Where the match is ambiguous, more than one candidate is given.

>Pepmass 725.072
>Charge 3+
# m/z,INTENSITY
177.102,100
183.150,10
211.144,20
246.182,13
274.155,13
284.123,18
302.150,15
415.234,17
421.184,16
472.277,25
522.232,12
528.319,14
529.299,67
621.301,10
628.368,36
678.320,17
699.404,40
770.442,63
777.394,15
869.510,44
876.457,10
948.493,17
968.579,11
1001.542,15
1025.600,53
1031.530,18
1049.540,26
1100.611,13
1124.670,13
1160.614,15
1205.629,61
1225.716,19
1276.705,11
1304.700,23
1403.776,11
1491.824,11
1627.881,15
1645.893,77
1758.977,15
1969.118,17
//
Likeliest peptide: (+57.02)-FPLIPGHETVGVVAAVGPEVK - 65%; or another sequence or form - 35%
Observed mass: 2172.194 Da
Peak identities: a1 177.102, int PL-CO 183.150, int PL 211.144, y2 246.182, a2 274.155, int GPE 284.123, b2 302.150, b3 415.234, int PGHE 421.184, y4 472.277, int PGHET 522.232, b4 528.319, y5 529.299, int PGHETV 621.301, y6 628.368, y7 699.404, y8 770.442, y9 869.510, b8 948.493, y10 968.579, y11 1025.600, b9-H2O 1031.530, b9 1049.540, y12 1124.670, b11 1205.629, y13 1225.716, a12 1276.705, b12 1304.700, b13 1403.776, y15 1491.824, y17-H2O 1627.881, y17 1645.893, y18 1758.977, y20 1969.118

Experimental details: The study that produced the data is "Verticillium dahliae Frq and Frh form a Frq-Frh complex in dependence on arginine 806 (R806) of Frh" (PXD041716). The sample was taken from Verticillium dahliae JR2. Sample details: strain: JR2; material: mycelium; medium: simulated xylem medium; time: 2 days; extract: GFP pull-down eluate. Peptides were produced with trypsin as the protease. Spectra were acquired on Q Exactive HF. Charge deconvolution was applied to those fragments whose charge was readable.